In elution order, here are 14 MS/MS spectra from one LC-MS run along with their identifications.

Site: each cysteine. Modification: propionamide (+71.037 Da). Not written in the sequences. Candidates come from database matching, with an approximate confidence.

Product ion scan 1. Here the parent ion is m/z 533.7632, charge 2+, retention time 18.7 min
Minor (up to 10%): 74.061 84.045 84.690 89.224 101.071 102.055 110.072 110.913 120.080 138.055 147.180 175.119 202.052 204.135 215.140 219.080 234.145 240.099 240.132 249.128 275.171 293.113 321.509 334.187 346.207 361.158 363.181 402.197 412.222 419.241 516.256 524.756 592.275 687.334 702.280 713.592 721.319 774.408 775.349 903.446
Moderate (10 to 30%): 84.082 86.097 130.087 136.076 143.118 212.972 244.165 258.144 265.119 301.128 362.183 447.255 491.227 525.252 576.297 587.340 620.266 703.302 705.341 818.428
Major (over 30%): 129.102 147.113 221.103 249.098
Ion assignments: 147.113 -> y1, 275.171 -> y2, 346.207 -> y3, 447.255 -> y4, 576.297 -> y5, 705.341 -> y6, 818.428 -> y7, 249.098 -> b2, 362.183 -> b3, 491.227 -> b4, 620.266 -> b5, 721.319 -> b6, 361.158 -> b6²⁺, 129.102 -> y1-H2O, 130.087 -> y1-NH3, 258.144 -> y2-NH3, 687.334 -> y6-H2O, 703.302 -> b6-H2O, 84.045 -> a1, 221.103 -> a2, 334.187 -> a3, 592.275 -> a5, 524.756 -> parent-H2O²⁺, 525.252 -> parent-NH3²⁺, 74.061 -> imm T, 84.082 -> imm K-NH3, 86.097 -> imm L/I, 101.071 -> imm Q, 102.055 -> imm E, 110.072 -> imm H
Likeliest peptide: [Gln->pyro-Glu]-QHLEETAQK
Confidence: firm, 99%
Mods: cyclisation to pyroglutamate on the N-terminus
Bonds covered: 7 of 8

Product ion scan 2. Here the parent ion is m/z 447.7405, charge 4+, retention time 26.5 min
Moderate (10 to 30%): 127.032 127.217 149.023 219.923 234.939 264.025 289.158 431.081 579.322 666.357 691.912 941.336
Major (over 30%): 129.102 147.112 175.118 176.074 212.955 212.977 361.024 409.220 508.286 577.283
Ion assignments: 175.118 -> y1, 409.220 -> y3, 508.286 -> y4, 579.322 -> y5, 666.357 -> y6
Likeliest peptide: KVAHSEKPGSTSAVSFR
Confidence: good, 90%
Mods: none
Bonds covered: 5 of 16

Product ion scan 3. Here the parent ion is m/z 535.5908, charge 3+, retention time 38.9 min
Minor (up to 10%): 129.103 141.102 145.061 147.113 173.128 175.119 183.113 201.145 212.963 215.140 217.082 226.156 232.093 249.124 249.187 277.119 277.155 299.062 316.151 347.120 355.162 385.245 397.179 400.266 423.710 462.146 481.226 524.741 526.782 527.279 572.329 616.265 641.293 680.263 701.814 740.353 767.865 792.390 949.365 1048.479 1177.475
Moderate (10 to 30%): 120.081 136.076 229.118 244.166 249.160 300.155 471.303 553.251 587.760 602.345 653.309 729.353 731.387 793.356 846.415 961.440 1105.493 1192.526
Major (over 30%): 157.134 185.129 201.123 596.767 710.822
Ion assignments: 147.113 -> y1, 244.166 -> y2, 400.266 -> y3, 471.303 -> y4, 602.345 -> y5, 731.387 -> y6, 846.415 -> y7, 423.710 -> y7²⁺, 961.440 -> y8, 481.226 -> y8²⁺, 1048.479 -> y9, 524.741 -> y9²⁺, 1105.493 -> y10, 553.251 -> y10²⁺, 1192.526 -> y11, 596.767 -> y11²⁺, 653.309 -> y12²⁺, 710.822 -> y13²⁺, 185.129 -> b2, 300.155 -> b3, 129.103 -> y1-H2O, 226.156 -> y2-H2O, 587.760 -> y11-H2O²⁺, 701.814 -> y13-H2O²⁺, 157.134 -> a2, 145.061 -> internal SG, 173.128 -> internal IS-CO, 183.113 -> internal IS-H2O, 201.123 -> internal IS, 229.118 -> internal LD, 232.093 -> internal SGS, 316.151 -> internal DIS, 347.120 -> internal SGSD
Likeliest peptide: ALDISGSDDEMARPK
Confidence: firm, 99%
Mods: none
Bonds covered: 13 of 14

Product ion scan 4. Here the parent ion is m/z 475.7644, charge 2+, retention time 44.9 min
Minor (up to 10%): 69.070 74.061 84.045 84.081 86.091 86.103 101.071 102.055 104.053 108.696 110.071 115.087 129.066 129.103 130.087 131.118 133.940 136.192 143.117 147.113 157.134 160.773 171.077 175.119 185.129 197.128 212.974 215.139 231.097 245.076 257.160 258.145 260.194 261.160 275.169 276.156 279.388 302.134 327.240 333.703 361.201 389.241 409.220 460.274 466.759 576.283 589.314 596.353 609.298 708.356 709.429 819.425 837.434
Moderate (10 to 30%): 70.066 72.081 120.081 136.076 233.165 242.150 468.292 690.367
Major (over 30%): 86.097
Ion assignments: 147.113 -> y1, 276.156 -> y2, 389.241 -> y3, 460.274 -> y4, 589.314 -> y5, 690.367 -> y6, 837.434 -> y7, 261.160 -> b2, 129.103 -> y1-H2O, 130.087 -> y1-NH3, 258.145 -> y2-H2O, 819.425 -> y7-H2O, 233.165 -> a2, 466.759 -> parent-H2O²⁺, 157.134 -> internal AL-CO, 185.129 -> internal AL, 231.097 -> internal TE, 302.134 -> internal TEA, 74.061 -> imm T, 84.045 -> imm E-H2O, 84.081 -> imm K-NH3, 86.097 -> imm L/I, 102.055 -> imm E, 120.081 -> imm F
Likeliest peptide: IFTEALEK
Confidence: firm, 99%
Mods: none
Bonds covered: 7 of 7

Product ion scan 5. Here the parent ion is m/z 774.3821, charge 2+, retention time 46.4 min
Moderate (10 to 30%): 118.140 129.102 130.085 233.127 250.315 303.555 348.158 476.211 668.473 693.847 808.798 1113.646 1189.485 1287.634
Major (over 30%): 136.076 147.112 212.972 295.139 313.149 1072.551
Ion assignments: 147.112 -> y1, 1072.551 -> y10, 1287.634 -> y12, 348.158 -> b3, 476.211 -> b4, 1189.485 -> b11, 129.102 -> y1-H2O, 130.085 -> y1-NH3, 233.127 -> a2, 295.139 -> internal PSQ-H2O, 313.149 -> internal PSQ, 136.076 -> imm Y
Likeliest peptide: YPSQPEGDTVDLVK
Confidence: good, 90%
Mods: none
Bonds covered: 5 of 13

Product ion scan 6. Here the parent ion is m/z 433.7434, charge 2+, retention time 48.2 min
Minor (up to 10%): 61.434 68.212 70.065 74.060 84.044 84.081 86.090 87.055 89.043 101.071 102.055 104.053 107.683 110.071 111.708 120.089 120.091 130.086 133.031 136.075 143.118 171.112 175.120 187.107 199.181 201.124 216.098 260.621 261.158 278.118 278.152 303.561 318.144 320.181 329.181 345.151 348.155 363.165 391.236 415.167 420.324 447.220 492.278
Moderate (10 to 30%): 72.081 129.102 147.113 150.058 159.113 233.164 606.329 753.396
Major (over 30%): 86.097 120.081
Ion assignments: 147.113 -> y1, 278.152 -> y2, 391.236 -> y3, 492.278 -> y4, 606.329 -> y5, 753.396 -> y6, 261.158 -> b2, 129.102 -> y1-H2O, 130.086 -> y1-NH3, 233.164 -> a2, 216.098 -> internal NT, 329.181 -> internal NTL, 363.165 -> internal FNT, 74.060 -> imm T, 84.081 -> imm K-NH3, 86.097 -> imm L/I, 87.055 -> imm N, 104.053 -> imm M, 120.081 -> imm F
Likeliest peptide: LFNTLMK
Confidence: firm, 99%
Mods: none
Bonds covered: 6 of 6

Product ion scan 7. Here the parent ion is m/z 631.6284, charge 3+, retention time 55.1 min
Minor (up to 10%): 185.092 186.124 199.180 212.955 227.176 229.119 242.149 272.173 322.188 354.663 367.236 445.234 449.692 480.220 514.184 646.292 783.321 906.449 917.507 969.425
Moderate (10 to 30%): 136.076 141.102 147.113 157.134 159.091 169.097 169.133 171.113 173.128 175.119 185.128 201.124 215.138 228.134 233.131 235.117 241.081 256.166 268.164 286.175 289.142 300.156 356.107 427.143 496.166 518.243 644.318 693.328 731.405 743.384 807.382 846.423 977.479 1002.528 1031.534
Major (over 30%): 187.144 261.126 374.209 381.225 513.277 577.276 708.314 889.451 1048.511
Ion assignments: 175.119 -> y1, 480.220 -> y4, 577.276 -> y5, 289.142 -> y5²⁺, 708.314 -> y6, 354.663 -> y6²⁺, 807.382 -> y7, 906.449 -> y8, 977.479 -> y9, 513.277 -> y5-CH4SO, 644.318 -> y6-CH4SO, 743.384 -> y7-CH4SO, 241.081 -> b2-H2O, 356.107 -> b3-H2O, 427.143 -> b4-H2O, 514.184 -> b5-H2O, 969.425 -> b10-H2O, 268.164 -> internal PAV, 367.236 -> internal PAVV
Likeliest peptide: EEDASLSSPAVVMPTM[Oxidation]GR
Confidence: good, 90%
Mods: oxidation on M16
Bonds covered: 7 of 17

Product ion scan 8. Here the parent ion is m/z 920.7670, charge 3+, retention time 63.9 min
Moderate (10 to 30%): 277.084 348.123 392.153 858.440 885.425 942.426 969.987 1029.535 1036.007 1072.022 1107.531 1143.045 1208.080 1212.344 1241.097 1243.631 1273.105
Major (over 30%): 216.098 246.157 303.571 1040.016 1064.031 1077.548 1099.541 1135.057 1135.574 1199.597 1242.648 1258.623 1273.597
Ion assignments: 246.157 -> y2, 858.440 -> y8, 1242.648 -> y11, 1064.031 -> y20²⁺, 1099.541 -> y21²⁺, 1135.057 -> y22²⁺, 1199.597 -> y23²⁺, 1273.105 -> y24²⁺, 216.098 -> b2, 277.084 -> internal M[Oxidation]E, 348.123 -> internal M[Oxidation]EA, 1273.597 -> y24²⁺ 13C
Likeliest peptide: SQM[Oxidation]EAAGFTISGANHPICPVMLGDAR
Confidence: good, 90%
Mods: oxidation on M3
Bonds covered: 8 of 25

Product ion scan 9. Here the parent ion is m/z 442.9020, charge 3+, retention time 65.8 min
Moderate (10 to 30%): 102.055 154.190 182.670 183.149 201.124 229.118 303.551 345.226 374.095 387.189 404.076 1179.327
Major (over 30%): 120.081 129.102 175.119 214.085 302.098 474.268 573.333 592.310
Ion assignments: 175.119 -> y1, 345.226 -> y3, 474.268 -> y4, 573.333 -> y5, 302.098 -> b3, 102.055 -> imm E
Likeliest peptide: ADDLEPIVELGR
Confidence: good, 90%
Mods: none
Bonds covered: 5 of 11

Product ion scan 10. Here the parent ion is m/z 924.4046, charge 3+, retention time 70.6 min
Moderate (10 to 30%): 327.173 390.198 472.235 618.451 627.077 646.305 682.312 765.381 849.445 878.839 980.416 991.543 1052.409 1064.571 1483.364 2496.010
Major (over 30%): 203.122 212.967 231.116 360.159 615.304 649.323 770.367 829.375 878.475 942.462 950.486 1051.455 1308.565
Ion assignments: 682.312 -> y6, 829.375 -> y7, 942.462 -> y8, 231.116 -> b2, 360.159 -> b3, 980.416 -> b8, 1051.455 -> b9, 765.381 -> y7-CH4SO, 991.543 -> y9-CH4SO, 770.367 -> y14-H2O²⁺, 203.122 -> a2
Likeliest peptide: MVEYEEAQAYADDNSLLFM[Oxidation]ETSAK
Confidence: good, 90%
Mods: oxidation on M19
Bonds covered: 7 of 23

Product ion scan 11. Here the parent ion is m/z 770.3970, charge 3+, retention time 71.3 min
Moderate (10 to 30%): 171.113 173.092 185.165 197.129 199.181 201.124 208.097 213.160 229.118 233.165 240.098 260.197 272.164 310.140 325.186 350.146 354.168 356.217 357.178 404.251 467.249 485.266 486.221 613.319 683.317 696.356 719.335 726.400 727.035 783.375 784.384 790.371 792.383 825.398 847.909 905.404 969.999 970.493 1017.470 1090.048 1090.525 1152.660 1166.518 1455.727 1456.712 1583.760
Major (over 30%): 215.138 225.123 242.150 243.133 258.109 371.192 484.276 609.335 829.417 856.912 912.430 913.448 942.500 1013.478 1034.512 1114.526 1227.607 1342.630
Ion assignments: 404.251 -> y3, 696.356 -> y5, 825.398 -> y6, 912.430 -> y7, 1013.478 -> y8, 1114.526 -> y9, 1227.607 -> y10, 1342.630 -> y11, 1455.727 -> y12, 1583.760 -> y13, 792.383 -> y13²⁺, 856.912 -> y14²⁺, 913.448 -> y15²⁺, 969.999 -> y16²⁺, 1034.512 -> y17²⁺, 242.150 -> b2, 371.192 -> b3, 484.276 -> b4, 726.400 -> b6, 847.909 -> y14-H2O²⁺, 1090.048 -> y18-NH3²⁺, 225.123 -> b2-NH3, 354.168 -> b3-NH3, 467.249 -> b4-NH3, 197.129 -> internal IT-H2O, 201.124 -> internal LD-CO, 215.138 -> internal IT, 229.118 -> internal LD, 240.098 -> internal QE-H2O, 243.133 -> internal EI, 258.109 -> internal QE, 356.217 -> internal EII, 357.178 -> internal QLD, 486.221 -> internal EQLD, 970.493 -> y16²⁺ 13C
Likeliest peptide: IQEIIEQLDITTSEYEKEK
Confidence: firm, 99%
Mods: none
Bonds covered: 14 of 18

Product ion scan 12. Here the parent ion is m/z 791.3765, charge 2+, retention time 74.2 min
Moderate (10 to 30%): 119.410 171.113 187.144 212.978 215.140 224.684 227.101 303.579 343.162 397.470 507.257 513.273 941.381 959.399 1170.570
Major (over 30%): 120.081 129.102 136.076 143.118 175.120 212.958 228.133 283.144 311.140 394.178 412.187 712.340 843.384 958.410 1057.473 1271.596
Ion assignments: 175.120 -> y1, 712.340 -> y6, 843.384 -> y7, 958.410 -> y8, 1057.473 -> y9, 1170.570 -> y10, 1271.596 -> y11, 311.140 -> b2, 412.187 -> b3, 941.381 -> y8-NH3, 394.178 -> b3-H2O, 507.257 -> b4-H2O, 283.144 -> a2, 187.144 -> internal TL-CO, 215.140 -> internal TL, 120.081 -> imm F, 136.076 -> imm Y
Likeliest peptide: YFTLVDMPGYGYR
Confidence: firm, 99%
Mods: none
Bonds covered: 7 of 12

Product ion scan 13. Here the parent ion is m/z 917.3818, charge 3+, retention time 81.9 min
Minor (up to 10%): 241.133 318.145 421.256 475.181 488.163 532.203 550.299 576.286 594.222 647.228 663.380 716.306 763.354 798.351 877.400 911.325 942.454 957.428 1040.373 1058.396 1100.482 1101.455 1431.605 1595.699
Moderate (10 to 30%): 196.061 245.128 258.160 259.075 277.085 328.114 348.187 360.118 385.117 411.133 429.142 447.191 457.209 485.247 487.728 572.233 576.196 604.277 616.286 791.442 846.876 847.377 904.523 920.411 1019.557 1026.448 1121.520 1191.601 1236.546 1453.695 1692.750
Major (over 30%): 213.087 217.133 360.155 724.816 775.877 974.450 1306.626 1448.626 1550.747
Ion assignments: 348.187 -> y3, 485.247 -> y4, 616.286 -> y5, 763.354 -> y6, 877.400 -> y7, 974.450 -> y8, 487.728 -> y8²⁺, 1121.520 -> y9, 1236.546 -> y10, 1448.626 -> y12, 724.816 -> y12²⁺, 1595.699 -> y13, 798.351 -> y13²⁺, 1692.750 -> y14, 846.876 -> y14²⁺, 920.411 -> y15²⁺, 1026.448 -> y17²⁺, 277.085 -> b2, 911.325 -> b7, 1058.396 -> b8, 957.428 -> y8-NH3, 1431.605 -> y12-NH3, 716.306 -> y12-NH3²⁺, 213.087 -> b2-CH4SO, 259.075 -> b2-H2O, 360.118 -> b3-H2O, 328.114 -> internal PDD, 360.155 -> internal FPD, 457.209 -> internal PDFP, 475.181 -> internal FPDD, 572.233 -> internal PFPDD, 604.277 -> internal PDFPF, 847.377 -> y14²⁺ 13C
Likeliest peptide: EM[Oxidation]TCFPDFPFPDDFPNFMHNSK
Confidence: firm, 99%
Mods: oxidation on M2
Bonds covered: 14 of 21

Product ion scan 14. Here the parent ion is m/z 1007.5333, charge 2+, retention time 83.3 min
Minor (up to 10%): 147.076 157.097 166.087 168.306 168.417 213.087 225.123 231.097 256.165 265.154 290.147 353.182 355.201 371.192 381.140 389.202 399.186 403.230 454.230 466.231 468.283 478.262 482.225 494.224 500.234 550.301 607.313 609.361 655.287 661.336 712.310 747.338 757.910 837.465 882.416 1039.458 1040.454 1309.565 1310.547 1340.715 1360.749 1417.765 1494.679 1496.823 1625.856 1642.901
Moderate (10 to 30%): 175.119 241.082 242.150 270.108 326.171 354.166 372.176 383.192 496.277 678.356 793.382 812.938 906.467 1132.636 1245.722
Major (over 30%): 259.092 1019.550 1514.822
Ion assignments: 175.119 -> y1, 290.147 -> y2, 403.230 -> y3, 550.301 -> y4, 678.356 -> y5, 793.382 -> y6, 906.467 -> y7, 1019.550 -> y8, 1132.636 -> y9, 1245.722 -> y10, 1360.749 -> y11, 1417.765 -> y12, 1514.822 -> y13, 757.910 -> y13²⁺, 259.092 -> b2, 372.176 -> b3, 500.234 -> b4, 882.416 -> b8, 661.336 -> y5-NH3, 1496.823 -> y13-H2O, 1625.856 -> y14-NH3, 812.938 -> y14-H2O²⁺, 241.082 -> b2-H2O, 354.166 -> b3-H2O, 482.225 -> b4-H2O, 231.097 -> a2, 242.150 -> internal IQ, 270.108 -> internal PGD, 353.182 -> internal EIQ-H2O, 371.192 -> internal EIQ, 383.192 -> internal PGDI, 496.277 -> internal PGDII, 609.361 -> internal PGDIII
Likeliest peptide: EEIQPGDIIIIDQFIDR
Confidence: good, 90%
Mods: none
Bonds covered: 15 of 16

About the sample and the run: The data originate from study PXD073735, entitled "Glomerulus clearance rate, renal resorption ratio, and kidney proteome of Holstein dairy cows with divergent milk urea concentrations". Sample source (organism): Bos taurus. Sample conditions: strain: German Holstein; material: kidney cortex and medulla; medium: total mixed ration, 15% crude protein. For digestion, trypsin was used. The mass spectrometer was Q Exactive HF.